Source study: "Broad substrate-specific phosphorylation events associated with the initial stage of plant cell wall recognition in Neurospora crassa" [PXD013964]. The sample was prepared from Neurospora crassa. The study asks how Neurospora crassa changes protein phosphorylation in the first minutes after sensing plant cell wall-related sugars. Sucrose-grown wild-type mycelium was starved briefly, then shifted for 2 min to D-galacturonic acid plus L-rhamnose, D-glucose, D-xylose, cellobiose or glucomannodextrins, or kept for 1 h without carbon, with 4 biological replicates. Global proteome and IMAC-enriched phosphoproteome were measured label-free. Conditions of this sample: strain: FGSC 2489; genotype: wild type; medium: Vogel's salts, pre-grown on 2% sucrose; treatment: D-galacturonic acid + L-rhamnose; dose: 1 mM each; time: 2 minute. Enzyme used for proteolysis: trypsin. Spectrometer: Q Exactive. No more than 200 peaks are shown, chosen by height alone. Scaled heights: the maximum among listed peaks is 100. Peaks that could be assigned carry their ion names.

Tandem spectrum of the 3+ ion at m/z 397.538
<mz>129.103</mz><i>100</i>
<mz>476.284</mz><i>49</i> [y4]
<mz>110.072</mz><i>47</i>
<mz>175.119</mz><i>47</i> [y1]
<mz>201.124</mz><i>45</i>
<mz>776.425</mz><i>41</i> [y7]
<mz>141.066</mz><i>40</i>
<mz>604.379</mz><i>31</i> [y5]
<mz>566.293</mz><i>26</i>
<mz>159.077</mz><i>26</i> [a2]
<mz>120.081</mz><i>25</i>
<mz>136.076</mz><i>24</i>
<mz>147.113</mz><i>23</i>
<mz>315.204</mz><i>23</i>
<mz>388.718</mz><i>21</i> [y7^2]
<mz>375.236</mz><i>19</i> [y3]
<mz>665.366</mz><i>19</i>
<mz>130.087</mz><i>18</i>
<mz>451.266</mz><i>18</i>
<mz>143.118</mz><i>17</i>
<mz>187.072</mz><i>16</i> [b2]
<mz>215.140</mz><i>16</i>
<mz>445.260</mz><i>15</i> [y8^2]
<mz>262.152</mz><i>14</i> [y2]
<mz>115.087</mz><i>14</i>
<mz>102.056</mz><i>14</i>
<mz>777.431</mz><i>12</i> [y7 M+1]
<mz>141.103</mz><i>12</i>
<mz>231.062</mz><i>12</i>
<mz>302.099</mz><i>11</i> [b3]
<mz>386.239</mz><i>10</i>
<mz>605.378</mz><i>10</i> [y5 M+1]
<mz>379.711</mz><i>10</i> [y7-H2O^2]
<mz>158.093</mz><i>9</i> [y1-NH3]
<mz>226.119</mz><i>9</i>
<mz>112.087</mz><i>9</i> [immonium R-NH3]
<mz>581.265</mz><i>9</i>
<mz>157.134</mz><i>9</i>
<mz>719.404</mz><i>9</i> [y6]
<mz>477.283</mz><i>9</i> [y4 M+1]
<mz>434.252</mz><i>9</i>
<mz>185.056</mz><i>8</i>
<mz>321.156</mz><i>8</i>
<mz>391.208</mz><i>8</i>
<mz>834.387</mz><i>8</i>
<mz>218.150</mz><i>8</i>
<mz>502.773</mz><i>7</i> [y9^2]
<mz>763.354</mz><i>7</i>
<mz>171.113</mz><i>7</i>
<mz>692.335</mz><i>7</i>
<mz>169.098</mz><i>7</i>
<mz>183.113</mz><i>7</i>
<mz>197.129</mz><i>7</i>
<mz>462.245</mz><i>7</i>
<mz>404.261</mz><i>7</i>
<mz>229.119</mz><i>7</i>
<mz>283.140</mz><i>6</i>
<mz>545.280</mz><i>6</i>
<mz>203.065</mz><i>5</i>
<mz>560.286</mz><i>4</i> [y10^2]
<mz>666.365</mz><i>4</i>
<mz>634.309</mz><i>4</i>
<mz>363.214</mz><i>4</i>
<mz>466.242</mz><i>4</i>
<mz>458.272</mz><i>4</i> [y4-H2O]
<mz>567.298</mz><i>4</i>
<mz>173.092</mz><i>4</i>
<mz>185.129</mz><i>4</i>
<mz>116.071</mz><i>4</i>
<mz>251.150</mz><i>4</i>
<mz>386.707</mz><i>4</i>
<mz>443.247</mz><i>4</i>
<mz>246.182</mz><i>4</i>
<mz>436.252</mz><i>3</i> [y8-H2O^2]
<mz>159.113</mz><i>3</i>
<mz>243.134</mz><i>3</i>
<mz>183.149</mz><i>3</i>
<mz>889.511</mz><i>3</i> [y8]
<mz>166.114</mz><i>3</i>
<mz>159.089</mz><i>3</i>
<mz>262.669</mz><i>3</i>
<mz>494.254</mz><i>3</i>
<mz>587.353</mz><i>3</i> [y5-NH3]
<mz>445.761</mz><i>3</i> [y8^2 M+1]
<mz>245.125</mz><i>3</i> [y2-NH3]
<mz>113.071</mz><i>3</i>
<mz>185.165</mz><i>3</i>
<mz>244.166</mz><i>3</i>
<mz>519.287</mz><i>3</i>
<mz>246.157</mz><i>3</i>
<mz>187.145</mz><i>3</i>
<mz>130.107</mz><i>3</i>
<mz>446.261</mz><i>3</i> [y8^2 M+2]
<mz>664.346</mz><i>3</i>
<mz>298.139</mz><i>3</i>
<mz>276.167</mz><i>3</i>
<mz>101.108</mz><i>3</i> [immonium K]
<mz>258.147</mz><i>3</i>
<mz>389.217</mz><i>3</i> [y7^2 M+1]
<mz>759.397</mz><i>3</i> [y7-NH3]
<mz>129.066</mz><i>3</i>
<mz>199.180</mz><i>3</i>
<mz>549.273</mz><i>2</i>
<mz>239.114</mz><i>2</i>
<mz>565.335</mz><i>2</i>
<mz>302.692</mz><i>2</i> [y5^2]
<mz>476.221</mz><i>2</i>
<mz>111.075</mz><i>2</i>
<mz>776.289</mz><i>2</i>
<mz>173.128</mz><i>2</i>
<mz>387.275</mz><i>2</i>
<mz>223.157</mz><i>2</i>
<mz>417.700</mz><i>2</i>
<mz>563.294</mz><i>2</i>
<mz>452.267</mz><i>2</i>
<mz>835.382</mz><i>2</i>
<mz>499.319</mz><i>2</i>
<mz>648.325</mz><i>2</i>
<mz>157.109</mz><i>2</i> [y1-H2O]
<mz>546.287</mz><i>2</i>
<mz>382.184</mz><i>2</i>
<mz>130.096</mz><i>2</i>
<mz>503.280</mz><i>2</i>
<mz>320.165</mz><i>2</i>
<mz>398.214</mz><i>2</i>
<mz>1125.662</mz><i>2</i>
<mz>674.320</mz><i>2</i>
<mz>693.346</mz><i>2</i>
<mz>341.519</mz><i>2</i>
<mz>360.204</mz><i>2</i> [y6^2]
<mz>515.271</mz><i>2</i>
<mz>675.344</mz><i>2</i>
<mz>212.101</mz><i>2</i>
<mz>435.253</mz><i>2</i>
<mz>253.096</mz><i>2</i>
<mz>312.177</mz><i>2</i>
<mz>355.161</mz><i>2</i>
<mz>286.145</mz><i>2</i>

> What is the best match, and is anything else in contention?
ADDLGDKTLSR, 99%

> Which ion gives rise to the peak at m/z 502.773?
m/z 502.773, ion y9^2, the last 9 residues (DLGDKTLSR), charge 2+.

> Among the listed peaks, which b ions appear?
b2 and b3.

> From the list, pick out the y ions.
y1, y2, y3, y4, y5, y6, y7, y8, y9 and y10.

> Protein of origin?
CAP20-virulence factor (NCU03370, V5IN93), residues 84 to 94.